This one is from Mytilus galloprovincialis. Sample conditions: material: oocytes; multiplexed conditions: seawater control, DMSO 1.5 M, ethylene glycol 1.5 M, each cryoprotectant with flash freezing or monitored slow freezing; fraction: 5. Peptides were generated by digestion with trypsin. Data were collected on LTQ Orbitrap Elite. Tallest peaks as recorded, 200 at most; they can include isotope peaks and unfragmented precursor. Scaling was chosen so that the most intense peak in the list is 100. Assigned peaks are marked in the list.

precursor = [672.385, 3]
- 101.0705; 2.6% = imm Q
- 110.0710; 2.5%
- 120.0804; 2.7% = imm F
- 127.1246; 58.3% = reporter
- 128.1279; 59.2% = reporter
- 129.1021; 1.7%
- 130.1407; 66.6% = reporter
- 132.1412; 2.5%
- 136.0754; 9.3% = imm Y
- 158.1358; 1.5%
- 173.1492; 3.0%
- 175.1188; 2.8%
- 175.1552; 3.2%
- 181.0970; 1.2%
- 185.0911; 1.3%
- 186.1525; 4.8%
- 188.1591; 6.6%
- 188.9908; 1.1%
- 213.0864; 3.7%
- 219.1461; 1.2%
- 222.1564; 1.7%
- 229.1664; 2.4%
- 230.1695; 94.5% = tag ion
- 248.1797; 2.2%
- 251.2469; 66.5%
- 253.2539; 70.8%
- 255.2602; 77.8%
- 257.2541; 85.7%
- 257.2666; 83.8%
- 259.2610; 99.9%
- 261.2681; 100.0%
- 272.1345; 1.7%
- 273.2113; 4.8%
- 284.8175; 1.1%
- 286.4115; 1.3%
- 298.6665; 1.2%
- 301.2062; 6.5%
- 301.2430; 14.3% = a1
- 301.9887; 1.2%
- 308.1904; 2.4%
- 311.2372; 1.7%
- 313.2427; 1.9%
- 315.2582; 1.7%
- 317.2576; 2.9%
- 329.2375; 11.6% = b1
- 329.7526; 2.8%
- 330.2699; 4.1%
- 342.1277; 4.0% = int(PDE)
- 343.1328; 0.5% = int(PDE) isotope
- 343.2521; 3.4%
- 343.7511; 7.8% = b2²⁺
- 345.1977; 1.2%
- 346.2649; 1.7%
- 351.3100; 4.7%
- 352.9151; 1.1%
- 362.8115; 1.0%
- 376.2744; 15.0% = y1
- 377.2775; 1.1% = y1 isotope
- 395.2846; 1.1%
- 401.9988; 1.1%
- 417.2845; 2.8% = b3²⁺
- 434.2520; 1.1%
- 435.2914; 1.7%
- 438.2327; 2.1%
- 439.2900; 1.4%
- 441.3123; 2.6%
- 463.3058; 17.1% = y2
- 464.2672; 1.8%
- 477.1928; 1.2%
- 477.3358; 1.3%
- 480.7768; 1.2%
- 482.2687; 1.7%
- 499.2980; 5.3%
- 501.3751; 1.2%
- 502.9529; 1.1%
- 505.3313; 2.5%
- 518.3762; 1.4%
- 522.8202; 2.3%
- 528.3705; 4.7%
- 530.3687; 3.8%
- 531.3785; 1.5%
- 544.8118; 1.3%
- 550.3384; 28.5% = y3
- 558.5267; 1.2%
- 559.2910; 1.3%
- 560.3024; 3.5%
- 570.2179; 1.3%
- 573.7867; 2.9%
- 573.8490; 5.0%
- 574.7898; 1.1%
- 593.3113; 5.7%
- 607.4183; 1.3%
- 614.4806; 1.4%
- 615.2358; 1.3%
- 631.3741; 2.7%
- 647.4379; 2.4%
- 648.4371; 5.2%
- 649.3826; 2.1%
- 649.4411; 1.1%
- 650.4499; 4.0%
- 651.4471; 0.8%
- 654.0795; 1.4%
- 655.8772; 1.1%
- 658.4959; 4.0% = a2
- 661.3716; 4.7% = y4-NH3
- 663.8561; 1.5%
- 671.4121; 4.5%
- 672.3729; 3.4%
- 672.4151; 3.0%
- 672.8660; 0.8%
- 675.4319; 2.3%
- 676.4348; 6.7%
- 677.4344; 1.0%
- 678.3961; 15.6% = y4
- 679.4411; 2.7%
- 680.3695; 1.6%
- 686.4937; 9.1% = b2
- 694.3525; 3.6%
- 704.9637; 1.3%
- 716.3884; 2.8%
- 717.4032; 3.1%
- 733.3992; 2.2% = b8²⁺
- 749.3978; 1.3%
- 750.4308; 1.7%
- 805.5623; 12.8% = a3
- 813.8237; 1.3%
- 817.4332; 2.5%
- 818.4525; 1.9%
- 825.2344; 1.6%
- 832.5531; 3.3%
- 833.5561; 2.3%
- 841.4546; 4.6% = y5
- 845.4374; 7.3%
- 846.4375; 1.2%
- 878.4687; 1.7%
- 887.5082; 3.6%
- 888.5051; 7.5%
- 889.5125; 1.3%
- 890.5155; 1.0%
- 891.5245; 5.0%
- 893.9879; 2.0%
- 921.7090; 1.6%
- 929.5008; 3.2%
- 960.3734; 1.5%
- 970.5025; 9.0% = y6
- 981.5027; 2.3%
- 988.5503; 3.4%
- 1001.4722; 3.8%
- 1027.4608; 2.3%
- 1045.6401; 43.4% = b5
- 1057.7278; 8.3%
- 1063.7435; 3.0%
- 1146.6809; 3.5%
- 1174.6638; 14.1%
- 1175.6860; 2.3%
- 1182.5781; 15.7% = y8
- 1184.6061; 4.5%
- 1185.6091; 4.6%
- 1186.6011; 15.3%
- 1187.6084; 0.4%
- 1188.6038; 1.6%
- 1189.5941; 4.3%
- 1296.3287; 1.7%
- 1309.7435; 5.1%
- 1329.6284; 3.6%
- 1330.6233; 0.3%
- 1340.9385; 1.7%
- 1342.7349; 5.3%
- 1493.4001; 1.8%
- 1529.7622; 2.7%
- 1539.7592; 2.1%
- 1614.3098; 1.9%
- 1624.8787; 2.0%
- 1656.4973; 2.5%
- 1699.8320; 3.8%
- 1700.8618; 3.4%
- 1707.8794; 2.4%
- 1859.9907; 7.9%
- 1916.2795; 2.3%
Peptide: (+229.16)-VK(+229.16)FPDEYQSSK(+229.16) [0.99]
Modified residues: a TMT 6/10/11-plex tag on the N-terminus, a TMT 6/10/11-plex tag on K2 and a TMT 6/10/11-plex tag on K11
Calculated mass: 2014.1344 Da
Intensity explained: 34%
Backbone bonds with an ion: 9 of 10
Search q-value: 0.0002
Species: Mytilus galloprovincialis